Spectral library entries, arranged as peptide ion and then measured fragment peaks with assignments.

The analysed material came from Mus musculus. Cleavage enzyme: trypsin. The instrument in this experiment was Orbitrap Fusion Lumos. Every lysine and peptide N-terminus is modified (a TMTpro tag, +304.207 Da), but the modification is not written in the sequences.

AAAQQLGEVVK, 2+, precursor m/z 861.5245
110.071 = 0.043
120.080 = 0.053
175.119 = 0.097
230.170 = 0.344
232.177 = 0.047
233.180 = 0.164
255.145 = 0.041
272.171 = 0.165
286.139 = 0.042 "internal-GEV"
305.214 = 0.267 "cleaved tag"
323.224 = 0.047
348.256 = 0.126 "a1"
362.235 = 0.041
376.251 = 0.325 "b1"
387.726 = 0.048
406.262 = 0.362
447.289 = 0.286 "b2"
451.320 = 0.619 "y1"
491.350 = 0.071
501.334 = 0.078
518.326 = 0.302 "b3"
535.351 = 0.045
550.389 = 0.247 "y2"
604.433 = 0.104
632.430 = 0.731 "y3-NH3"
646.385 = 0.366 "b4"
649.457 = 0.177 "y3"
663.410 = 0.054
688.435 = 0.050
718.479 = 0.104
746.473 = 1.000
747.455 = 0.130
764.485 = 0.062
774.443 = 0.430 "b5"
835.519 = 0.278 "y5"
844.509 = 0.082
853.015 = 0.045 "precursor-NH3^2"
887.527 = 0.251 "b6"
904.542 = 0.042
944.546 = 0.100 "b7"
948.603 = 0.201 "y6"
1045.588 = 0.047
1059.652 = 0.046
1073.591 = 0.294 "b8"
1076.664 = 0.079 "y7"
1155.630 = 0.043 "b9-NH3"
1172.659 = 0.211 "b9"
1204.722 = 0.057 "y8"
1271.729 = 0.151 "b10"
1275.756 = 0.039 "y9"
1346.793 = 0.043 "y10"
1423.678 = 0.081
1432.723 = 0.042
1451.684 = 0.081
1492.881 = 0.039
1543.891 = 0.056
1546.886 = 0.041
1548.895 = 0.042
1560.684 = 0.055
1560.901 = 0.104
1561.680 = 0.117
1561.906 = 0.253
1564.690 = 0.478
1592.691 = 0.044
Probability: 99%

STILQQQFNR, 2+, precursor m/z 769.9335
136.075 = 0.081
149.202 = 0.089
149.220 = 0.137
149.230 = 0.088
173.149 = 0.075
175.119 = 0.202 "y1"
230.170 = 0.424
233.180 = 0.125
235.703 = 0.071
240.098 = 0.103
242.150 = 0.084
272.134 = 0.068 "y2-NH3"
305.215 = 0.286 "cleaved tag"
319.193 = 0.143
323.225 = 0.223
330.227 = 0.172
333.457 = 0.069
358.222 = 0.119
368.181 = 0.076
370.209 = 0.068 "internal-LQQ"
388.288 = 0.069
390.268 = 0.179
392.246 = 0.134 "b1"
436.230 = 0.095 "y3"
451.321 = 0.397
458.293 = 0.148
493.294 = 0.123 "b2"
508.343 = 0.073
522.357 = 0.459
543.385 = 0.081
547.260 = 0.095 "y4-NH3"
564.290 = 0.107 "y4"
578.383 = 0.085 "a3"
606.379 = 0.291 "b3"
621.426 = 0.079
622.353 = 0.090
635.440 = 0.119
655.410 = 0.101
679.867 = 0.106
692.349 = 0.087 "y5"
717.317 = 0.083
719.464 = 0.286 "b4"
735.473 = 0.099
738.462 = 0.221
761.423 = 0.102 "precursor-NH3^2"
847.521 = 0.264 "b5"
905.536 = 0.242
933.491 = 0.252 "y7"
975.582 = 0.087 "b6"
1046.575 = 0.103 "y8"
1104.617 = 0.093
1117.688 = 0.130
1147.619 = 0.123 "y9"
1234.657 = 0.182
1307.693 = 0.119
1309.706 = 0.205
1340.711 = 0.105
1360.691 = 0.152
1362.682 = 0.078
1363.461 = 0.081
1377.729 = 0.498
1378.726 = 1.000
1411.750 = 0.143
1524.748 = 0.086
Probability: 99%

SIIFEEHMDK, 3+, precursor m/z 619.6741
110.071 = 1.000 "imm(H)"
120.080 = 0.275 "imm(F)"
193.108 = 0.072
221.102 = 0.094
230.169 = 0.141
239.113 = 0.030 "internal-EH-CO"
249.097 = 0.105 "internal-EH-H2O"
259.091 = 0.036 "internal-EE"
267.108 = 0.120 "internal-EH"
269.106 = 0.084 "internal-HM"
277.117 = 0.121 "internal-FE"
305.213 = 0.139 "cleaved tag"
323.224 = 0.102
364.250 = 0.029 "a1"
378.139 = 0.029 "internal-EEH-H2O"
384.133 = 0.045 "internal-HMD"
388.287 = 0.085
392.245 = 0.247 "b1"
396.151 = 0.031 "internal-EEH"
398.147 = 0.030 "internal-EHM"
406.159 = 0.039 "internal-FEE"
451.319 = 0.604 "y1"
477.335 = 0.087 "a2"
487.319 = 0.060 "b2-H2O"
505.329 = 0.568 "b2"
564.403 = 0.070
566.345 = 0.900 "y2"
566.818 = 0.091
571.811 = 0.032 "b7-H2O^2"
590.418 = 0.080 "a3"
614.004 = 0.033
617.413 = 0.031
696.383 = 0.029
697.385 = 0.864 "y3"
737.486 = 0.061 "a4"
765.481 = 0.460 "b4"
771.331 = 0.104
834.443 = 0.600 "y4"
848.436 = 0.074
866.529 = 0.076 "a5"
894.522 = 0.536 "b5"
908.392 = 0.041
945.476 = 0.090 "y5-H2O"
963.486 = 0.148 "y5"
995.572 = 0.111 "a6"
1023.566 = 0.855 "b6"
1092.527 = 0.102 "y6"
1160.625 = 0.238 "b7"
1239.596 = 0.152 "y7"
1251.571 = 0.029
1291.665 = 0.037 "b8"
1352.680 = 0.058 "y8"
1406.692 = 0.120 "b9"
1424.704 = 0.039
1534.736 = 0.032
1536.735 = 0.052
1542.748 = 0.037
1544.758 = 0.050
1546.768 = 0.081
1552.799 = 0.034
1612.802 = 0.047
1678.849 = 0.028
1683.871 = 0.044
1696.869 = 0.149
Probability: 99%